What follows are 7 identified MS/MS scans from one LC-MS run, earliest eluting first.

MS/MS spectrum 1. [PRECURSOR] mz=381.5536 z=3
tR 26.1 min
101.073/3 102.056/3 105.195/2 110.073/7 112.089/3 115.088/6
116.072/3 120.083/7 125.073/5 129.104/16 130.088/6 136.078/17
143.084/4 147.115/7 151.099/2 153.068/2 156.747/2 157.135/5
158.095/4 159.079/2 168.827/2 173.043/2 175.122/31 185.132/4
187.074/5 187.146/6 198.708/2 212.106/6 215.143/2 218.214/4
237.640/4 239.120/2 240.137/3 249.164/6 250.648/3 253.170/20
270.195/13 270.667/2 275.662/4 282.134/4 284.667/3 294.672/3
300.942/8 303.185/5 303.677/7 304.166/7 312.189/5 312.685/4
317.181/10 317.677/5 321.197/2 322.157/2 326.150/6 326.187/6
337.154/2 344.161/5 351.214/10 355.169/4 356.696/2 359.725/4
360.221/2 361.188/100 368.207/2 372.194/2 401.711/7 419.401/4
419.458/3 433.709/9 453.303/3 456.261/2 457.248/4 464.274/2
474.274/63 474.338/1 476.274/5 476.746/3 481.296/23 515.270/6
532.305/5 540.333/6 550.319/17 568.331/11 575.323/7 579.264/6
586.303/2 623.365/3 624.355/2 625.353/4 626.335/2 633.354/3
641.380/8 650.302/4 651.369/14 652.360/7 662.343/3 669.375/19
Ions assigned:
361.188 y3
474.274 y4
175.122 y1
481.296 b4
253.170 b2-NH3
669.375 b6
550.319 b5-H2O
651.369 b6-H2O
270.195 b2
568.331 b5
641.380 a6
575.323 y5
304.166 y2
326.187 b6-H2O++
540.333 a5
212.106 internal-PN
187.146 internal-TI-CO
344.161 y3-NH3
187.074 internal-GE
158.095 y1-NH3
275.662 b5-H2O++
457.248 y4-NH3
237.640 y4++
284.667 b5++
112.089 Imm-R-NH3
453.303 a4
102.056 Imm-E
215.143 internal-TI
368.207 internal-RPN
159.079 internal-GE-CO
456.261 y4-H2O
464.274 b4-NH3
ID: LRPNSTIGER (confidence 0.99)
PTMs: none
Intensity explained: 58%
Bond coverage: 7 of 9

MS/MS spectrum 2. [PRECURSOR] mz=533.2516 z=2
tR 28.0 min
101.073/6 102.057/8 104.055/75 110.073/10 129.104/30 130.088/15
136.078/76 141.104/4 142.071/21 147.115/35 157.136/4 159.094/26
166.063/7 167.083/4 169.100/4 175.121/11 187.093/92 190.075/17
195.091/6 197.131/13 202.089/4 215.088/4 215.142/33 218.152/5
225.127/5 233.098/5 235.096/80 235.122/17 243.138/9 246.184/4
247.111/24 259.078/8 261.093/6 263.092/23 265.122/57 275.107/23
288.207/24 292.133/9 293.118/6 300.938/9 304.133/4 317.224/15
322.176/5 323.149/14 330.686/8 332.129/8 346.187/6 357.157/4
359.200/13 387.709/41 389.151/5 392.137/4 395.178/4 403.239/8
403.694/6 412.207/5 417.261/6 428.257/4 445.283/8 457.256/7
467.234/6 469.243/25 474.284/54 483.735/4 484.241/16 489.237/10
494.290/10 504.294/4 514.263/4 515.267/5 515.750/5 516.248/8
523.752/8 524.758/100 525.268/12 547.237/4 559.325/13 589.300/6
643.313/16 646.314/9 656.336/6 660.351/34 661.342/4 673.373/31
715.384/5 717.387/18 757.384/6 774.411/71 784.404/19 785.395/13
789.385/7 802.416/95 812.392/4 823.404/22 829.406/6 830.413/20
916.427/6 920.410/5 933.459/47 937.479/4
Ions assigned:
802.416 y7
235.096 a2
104.055 Imm-M
933.459 y8
147.115 y1
673.373 y6
129.104 y1-H2O
263.092 b2
784.404 y7-H2O
317.224 y3
130.088 y1-NH3
559.325 y5
785.395 y7-NH3
445.283 y4
102.057 Imm-E
523.752 parent-H2O++
916.427 y8-NH3
467.234 y8++
101.073 Imm-Q
428.257 y4-NH3
392.137 b3
357.157 internal-NNQ
ID: MMENNQGLK picked at isotope +1 (confidence 0.90)
PTMs: none
Intensity explained: 31%
Bond coverage: 7 of 8

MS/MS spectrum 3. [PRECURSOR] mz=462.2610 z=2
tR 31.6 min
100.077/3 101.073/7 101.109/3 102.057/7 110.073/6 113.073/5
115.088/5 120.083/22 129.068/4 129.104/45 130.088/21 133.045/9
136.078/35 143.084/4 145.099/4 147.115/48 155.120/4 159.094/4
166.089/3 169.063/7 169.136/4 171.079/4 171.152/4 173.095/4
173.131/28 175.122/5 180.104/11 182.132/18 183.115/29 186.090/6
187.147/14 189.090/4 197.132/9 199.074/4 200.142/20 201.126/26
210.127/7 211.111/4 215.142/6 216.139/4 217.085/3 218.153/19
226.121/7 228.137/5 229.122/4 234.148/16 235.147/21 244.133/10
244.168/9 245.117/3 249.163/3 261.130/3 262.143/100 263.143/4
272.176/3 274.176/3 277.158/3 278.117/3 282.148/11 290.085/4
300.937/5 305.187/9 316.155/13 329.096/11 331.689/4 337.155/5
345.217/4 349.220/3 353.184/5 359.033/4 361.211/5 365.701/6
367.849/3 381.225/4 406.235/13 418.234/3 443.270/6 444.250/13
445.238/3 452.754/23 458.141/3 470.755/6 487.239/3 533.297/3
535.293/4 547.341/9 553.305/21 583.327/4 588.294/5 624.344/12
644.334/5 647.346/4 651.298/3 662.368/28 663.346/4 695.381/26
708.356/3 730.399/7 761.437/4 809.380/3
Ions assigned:
147.115 y1
129.104 y1-H2O
695.381 y7
201.126 y2-NH3
452.754 parent-H2O++
120.083 Imm-F
553.305 y5
130.088 y1-NH3
200.142 a2
218.153 y2
406.235 y4
624.344 y6
282.148 b3-NH3
305.187 y3
210.127 b2-H2O
101.073 a1
228.137 b2
353.184 b4-NH3
211.111 b2-NH3
535.293 y5-H2O
101.109 Imm-K
277.158 y5++
ID: QVAAFTSAK picked at isotope +1 (confidence 0.99)
PTMs: none
Intensity explained: 36%
Bond coverage: 7 of 8

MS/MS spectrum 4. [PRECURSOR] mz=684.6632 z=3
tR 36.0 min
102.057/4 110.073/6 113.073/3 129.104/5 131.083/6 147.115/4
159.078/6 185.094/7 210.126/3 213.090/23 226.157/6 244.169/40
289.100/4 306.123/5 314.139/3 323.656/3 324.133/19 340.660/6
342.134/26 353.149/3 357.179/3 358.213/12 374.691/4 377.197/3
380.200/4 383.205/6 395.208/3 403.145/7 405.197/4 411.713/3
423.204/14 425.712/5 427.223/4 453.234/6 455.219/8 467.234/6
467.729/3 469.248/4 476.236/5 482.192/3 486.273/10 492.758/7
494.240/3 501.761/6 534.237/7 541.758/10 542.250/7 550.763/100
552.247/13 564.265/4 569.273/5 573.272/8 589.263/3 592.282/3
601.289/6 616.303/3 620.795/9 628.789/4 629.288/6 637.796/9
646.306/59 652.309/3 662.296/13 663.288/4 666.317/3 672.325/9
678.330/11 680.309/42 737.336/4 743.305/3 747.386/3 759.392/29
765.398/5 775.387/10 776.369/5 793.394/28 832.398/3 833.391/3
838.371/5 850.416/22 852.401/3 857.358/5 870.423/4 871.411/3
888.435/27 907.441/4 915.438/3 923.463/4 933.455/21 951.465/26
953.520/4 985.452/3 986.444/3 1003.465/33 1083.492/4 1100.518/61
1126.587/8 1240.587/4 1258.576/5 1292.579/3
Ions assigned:
550.763 y9++
1100.518 y9
646.306 y5
680.309 b6
244.169 y2
1003.465 y8
759.392 y6
793.394 b7
888.435 y7
951.465 b9
342.134 internal-PDE
213.090 internal-PD
850.416 b8
933.455 b9-H2O
324.133 b3
423.204 b4
552.247 b5
662.296 b6-H2O
358.213 y3
678.330 parent-H2O+++
775.387 b7-H2O
486.273 y4
541.758 y9-H2O++
620.795 y11-H2O++
637.796 b12-H2O++
455.219 internal-PDEI
573.272 b11-H2O++
534.237 b5-H2O
542.250 y9-NH3++
403.145 internal-C[Carbamidomethyl]QN
185.094 internal-PD-CO
467.234 b9-H2O++
110.073 Imm-H
601.289 y10++
159.078 a2
226.157 y2-H2O
340.660 b6++
476.236 b9++
129.104 y1-H2O
425.712 b8++
306.123 b3-H2O
765.398 a7
776.369 b7-NH3
147.115 y1
102.057 a1
289.100 internal-C[Carbamidomethyl]Q
469.248 y4-NH3
380.200 y6++
663.288 b6-NH3
870.423 y7-H2O
405.197 b4-H2O
1240.587 y11-H2O
1083.492 y9-NH3
314.139 internal-TPD
395.208 a4
652.309 a6
323.656 y5++
832.398 b8-H2O
986.444 y8-NH3
833.391 b8-NH3
871.411 y7-NH3
985.452 y8-H2O
357.179 internal-VEQ
494.240 internal-HVEQ
592.282 y10-H2O++
ID: EGHVEQIGTPDEIC[Carbamidomethyl]QNPK picked at isotope +1 (confidence 0.99)
PTMs: carbamidomethylation on C14
Intensity explained: 85%
Bond coverage: 15 of 17

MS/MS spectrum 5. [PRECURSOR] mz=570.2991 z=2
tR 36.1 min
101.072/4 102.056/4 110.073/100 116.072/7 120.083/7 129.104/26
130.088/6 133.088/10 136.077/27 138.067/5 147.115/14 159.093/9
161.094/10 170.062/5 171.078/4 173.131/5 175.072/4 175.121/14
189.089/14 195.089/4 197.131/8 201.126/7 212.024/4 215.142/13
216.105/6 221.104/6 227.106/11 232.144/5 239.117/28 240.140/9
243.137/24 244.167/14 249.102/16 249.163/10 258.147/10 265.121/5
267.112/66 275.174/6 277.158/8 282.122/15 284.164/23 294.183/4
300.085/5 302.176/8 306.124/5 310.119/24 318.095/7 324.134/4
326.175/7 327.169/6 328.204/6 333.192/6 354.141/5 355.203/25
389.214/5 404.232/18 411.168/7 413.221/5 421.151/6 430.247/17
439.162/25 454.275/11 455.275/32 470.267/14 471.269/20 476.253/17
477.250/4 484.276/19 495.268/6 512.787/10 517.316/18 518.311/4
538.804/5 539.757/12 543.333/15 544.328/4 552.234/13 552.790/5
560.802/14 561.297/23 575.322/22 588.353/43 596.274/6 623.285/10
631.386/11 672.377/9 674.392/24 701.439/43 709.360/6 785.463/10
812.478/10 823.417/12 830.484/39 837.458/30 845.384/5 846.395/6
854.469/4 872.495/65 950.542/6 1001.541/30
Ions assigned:
110.073 Imm-H
701.439 y7
588.353 y6
830.484 y8
439.162 b4
310.119 b3
561.297 parent-H2O++
484.276 y9++
404.232 y4
517.316 y5
282.122 a3
175.121 y1
512.787 y10++
812.478 y8-H2O
623.285 b6
411.168 a4
421.151 b4-H2O
333.192 y3
306.124 internal-GHE-H2O
232.144 y2
324.134 internal-GHE
102.056 Imm-E
ID: N[Deamidated]GHELAIATGR (confidence 0.99)
PTMs: deamidation on N1
Intensity explained: 32%
Bond coverage: 10 of 10

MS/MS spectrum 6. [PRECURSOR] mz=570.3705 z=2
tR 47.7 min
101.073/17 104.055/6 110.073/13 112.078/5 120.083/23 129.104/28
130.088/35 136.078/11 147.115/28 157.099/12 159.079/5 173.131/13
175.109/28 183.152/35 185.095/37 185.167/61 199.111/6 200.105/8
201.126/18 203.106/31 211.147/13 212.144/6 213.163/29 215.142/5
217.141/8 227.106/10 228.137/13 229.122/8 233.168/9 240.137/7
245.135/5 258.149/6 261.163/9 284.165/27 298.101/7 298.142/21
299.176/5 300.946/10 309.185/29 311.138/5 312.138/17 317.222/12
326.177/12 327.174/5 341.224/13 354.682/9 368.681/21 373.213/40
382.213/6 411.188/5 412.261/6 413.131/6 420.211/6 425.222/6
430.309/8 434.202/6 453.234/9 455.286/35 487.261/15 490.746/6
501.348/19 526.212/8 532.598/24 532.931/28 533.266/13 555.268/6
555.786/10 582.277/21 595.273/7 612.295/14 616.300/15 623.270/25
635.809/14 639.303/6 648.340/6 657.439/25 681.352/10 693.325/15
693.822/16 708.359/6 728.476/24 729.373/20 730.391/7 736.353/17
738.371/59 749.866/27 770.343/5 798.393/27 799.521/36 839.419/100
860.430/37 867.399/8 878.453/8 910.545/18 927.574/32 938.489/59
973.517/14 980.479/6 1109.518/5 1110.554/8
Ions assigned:
185.167 a2
799.521 y9
130.088 y1-NH3
927.574 y10
213.163 b2
129.104 y1-H2O
147.115 y1
657.439 y7
728.476 y8
501.348 y5
910.545 y10-NH3
101.073 Imm-Q
341.224 b3
317.222 y3
430.309 y4
412.261 b4
ID: IVQAAGVALGLK (confidence 0.99)
PTMs: none
Intensity explained: 23%
Bond coverage: 8 of 11

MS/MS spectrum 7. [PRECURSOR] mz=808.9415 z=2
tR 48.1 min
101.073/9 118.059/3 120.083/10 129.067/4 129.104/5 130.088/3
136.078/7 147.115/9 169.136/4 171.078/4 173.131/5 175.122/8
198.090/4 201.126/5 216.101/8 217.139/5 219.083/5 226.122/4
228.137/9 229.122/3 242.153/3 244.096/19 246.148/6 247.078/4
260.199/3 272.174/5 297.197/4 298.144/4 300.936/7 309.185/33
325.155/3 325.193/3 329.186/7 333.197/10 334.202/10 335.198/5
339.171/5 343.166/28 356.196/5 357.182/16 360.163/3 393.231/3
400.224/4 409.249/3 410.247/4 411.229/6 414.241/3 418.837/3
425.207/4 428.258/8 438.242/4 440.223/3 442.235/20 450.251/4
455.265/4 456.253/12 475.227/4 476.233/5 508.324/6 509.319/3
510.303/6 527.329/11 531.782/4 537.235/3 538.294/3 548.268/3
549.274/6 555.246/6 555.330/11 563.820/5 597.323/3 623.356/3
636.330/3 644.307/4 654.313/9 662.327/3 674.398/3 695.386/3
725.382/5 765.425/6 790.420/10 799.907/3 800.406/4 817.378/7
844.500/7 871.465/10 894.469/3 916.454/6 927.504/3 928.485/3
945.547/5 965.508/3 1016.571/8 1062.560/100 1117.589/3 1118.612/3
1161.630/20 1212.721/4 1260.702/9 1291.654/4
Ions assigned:
1062.560 y10
343.166 internal-N[Deamidated]QV
442.235 internal-N[Deamidated]QVV
1161.630 y11
357.182 b3
456.253 b4
147.115 y1
101.073 Imm-Q
1260.702 y12
428.258 a4
136.078 Imm-Y
329.186 a3
508.324 y4
555.246 internal-PAEAAD
765.425 y7
129.104 y1-H2O
339.171 b3-H2O
201.126 a2
298.144 internal-PAE
438.242 b4-H2O
531.782 y10++
538.294 b5-NH3
965.508 y9
894.469 y8
229.122 b2
440.223 internal-PAEAA
130.088 y1-NH3
409.249 y3
ID: LN[Deamidated]QVVPAEAADVYVK (confidence 0.90); else LNQ[Deamidated]VVPAEAADVYVK (confidence 0.10)
The peaks do not settle the modification site.
PTMs: deamidation on N2
Intensity explained: 44%
Bond coverage: 10 of 14

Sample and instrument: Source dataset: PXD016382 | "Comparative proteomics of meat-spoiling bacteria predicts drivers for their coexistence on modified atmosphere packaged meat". The sample: material: bacterial cells; medium: meat simulation medium; time: exponential growth phase. Protease used: trypsin. The spectra come from Q Exactive HF-X, and fragmentation was by HCD.